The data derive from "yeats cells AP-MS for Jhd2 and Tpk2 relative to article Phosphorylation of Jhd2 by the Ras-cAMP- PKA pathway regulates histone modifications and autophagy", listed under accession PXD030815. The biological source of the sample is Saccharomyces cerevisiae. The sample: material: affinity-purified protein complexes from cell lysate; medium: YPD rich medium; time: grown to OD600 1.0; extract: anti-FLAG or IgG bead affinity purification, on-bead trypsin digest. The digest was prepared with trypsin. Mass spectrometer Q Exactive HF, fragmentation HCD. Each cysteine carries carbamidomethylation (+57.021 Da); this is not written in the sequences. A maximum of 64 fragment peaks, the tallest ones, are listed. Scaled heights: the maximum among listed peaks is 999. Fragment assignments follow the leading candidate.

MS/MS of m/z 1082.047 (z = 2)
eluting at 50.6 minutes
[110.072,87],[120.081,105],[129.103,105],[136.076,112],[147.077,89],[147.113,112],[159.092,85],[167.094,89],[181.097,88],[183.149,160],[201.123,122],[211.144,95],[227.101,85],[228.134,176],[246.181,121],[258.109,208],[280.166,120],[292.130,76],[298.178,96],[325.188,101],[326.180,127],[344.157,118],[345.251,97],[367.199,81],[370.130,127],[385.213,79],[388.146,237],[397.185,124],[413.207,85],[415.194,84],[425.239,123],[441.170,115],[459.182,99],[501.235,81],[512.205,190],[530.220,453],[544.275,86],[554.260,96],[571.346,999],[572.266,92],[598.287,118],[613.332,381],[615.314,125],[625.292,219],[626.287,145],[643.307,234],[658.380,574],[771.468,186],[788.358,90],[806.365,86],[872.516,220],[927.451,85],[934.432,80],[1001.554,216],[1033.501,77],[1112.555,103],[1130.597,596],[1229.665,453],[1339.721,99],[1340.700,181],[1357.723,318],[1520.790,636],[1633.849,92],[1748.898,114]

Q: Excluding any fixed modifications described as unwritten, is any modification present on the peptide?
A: None.

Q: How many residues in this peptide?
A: The peptide is 21 residues long.

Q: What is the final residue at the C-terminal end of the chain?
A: The residue is lysine (K).

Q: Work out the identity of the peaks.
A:
147.11	y1
246.18	y2
345.25	y3
571.35	y5
658.38	y6
771.47	y7
872.52	y8
1001.55	y9
1130.60	y10
1229.67	y11
1357.72	y12
1520.79	y13
1748.90	y15
344.16	b5
415.19	b6
530.22	b7
643.31	b8
806.37	b9
934.43	b10
1033.50	b11
129.10	y1-18
1339.72	y12-18
1340.70	y12-17
397.19	b6-18
512.21	b7-18
625.29	b8-18
788.36	b9-18
615.31	a8
201.12	internal LS
227.10	internal PE
228.13	internal QV
280.17	internal LSP-18
292.13	internal YQ
298.18	internal LSP
413.21	internal SPEV
425.24	internal PEVV
136.08	imm Y

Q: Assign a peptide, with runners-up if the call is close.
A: AAGGSADIYQVEETLSPEVVK (99%)

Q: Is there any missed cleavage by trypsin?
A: No.

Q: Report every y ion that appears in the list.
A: y1, y2, y3, y5, y6, y7, y8, y9, y10, y11, y12, y13 and y15.

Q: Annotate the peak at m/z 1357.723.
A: m/z 1357.723: y12, the last 12 residues (QVEETLSPEVVK), charge 1+.

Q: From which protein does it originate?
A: Protoplast secreted protein 2 (PST2, Q12335), residues 28 to 48.